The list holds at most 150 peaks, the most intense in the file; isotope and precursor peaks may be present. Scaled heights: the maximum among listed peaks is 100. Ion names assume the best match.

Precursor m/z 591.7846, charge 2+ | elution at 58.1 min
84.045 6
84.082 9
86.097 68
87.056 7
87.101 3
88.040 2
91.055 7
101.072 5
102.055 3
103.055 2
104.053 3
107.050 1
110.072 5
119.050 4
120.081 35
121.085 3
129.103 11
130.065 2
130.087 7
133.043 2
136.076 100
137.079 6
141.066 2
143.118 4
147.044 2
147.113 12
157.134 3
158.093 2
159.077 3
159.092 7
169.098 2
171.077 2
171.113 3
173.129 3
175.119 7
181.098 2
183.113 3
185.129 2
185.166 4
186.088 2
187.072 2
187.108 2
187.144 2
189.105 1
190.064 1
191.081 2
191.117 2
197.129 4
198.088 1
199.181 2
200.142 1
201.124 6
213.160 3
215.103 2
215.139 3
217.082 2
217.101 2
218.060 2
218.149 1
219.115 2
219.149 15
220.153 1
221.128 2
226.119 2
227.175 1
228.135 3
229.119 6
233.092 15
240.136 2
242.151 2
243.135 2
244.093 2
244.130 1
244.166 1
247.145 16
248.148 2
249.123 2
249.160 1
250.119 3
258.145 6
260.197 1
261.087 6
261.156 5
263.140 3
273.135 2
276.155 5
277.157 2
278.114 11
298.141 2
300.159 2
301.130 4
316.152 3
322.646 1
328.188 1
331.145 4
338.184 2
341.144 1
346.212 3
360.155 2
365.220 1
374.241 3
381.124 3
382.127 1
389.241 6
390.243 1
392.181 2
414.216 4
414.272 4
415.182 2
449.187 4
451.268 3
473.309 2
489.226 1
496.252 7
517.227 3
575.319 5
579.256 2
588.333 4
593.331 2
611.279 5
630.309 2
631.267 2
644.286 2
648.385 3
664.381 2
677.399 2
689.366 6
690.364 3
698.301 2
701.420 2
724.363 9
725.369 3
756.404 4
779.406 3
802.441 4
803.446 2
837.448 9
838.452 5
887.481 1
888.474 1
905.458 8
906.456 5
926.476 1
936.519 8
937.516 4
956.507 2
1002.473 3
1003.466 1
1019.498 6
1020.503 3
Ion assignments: 147.113 -> y1 +K | 276.155 -> y2 +E | 389.241 -> y3 +L | 575.319 -> y4 +W | 689.366 -> y5 +N | 802.441 -> y6 +L | 905.458 -> y7 +C | 1019.498 -> y8 +N | 278.114 -> b2 +YN | 381.124 -> b3 +C | 129.103 -> y1-H2O | 130.087 -> y1-NH3 | 258.145 -> y2-H2O | 1002.473 -> y8-NH3 | 261.087 -> b2-NH3 | 250.119 -> a2 | 189.105 -> internal CL-CO | 190.064 -> internal NC-CO | 200.142 -> internal LN-CO | 215.139 -> internal LE-CO | 217.101 -> internal CL | 218.060 -> internal NC | 228.135 -> internal LN | 243.135 -> internal LE | 273.135 -> internal NW-CO | 301.130 -> internal NW | 331.145 -> internal NCL | 414.216 -> internal LNW | 517.227 -> internal CLNW | 84.045 -> immonium E-H2O | 84.082 -> immonium K-NH3 | 86.097 -> immonium L/I | 87.056 -> immonium N | 102.055 -> immonium E | 136.076 -> immonium Y | 159.092 -> immonium W | 87.101 -> immonium L/I isotope | 137.079 -> immonium Y isotope | 277.157 -> y2 isotope | 382.127 -> b3 isotope | 390.243 -> y3 isotope | 690.364 -> y5 isotope | 803.446 -> y6 isotope | 906.456 -> y7 isotope | 1020.503 -> y8 isotope
Candidates:
#1 YNCLNWLEK: 0.99
Elemental formula: C54H79N13O15S
Calculated monoisotopic mass: 1181.5539 Da
Precursor mass error: +0.6 ppm
Intensity explained: 50%
Bonds covered: 8 of 8
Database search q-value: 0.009
Order not fixed by the main ion series: none

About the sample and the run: The proteins had been digested by trypsin. Note that fragmentation was by HCD.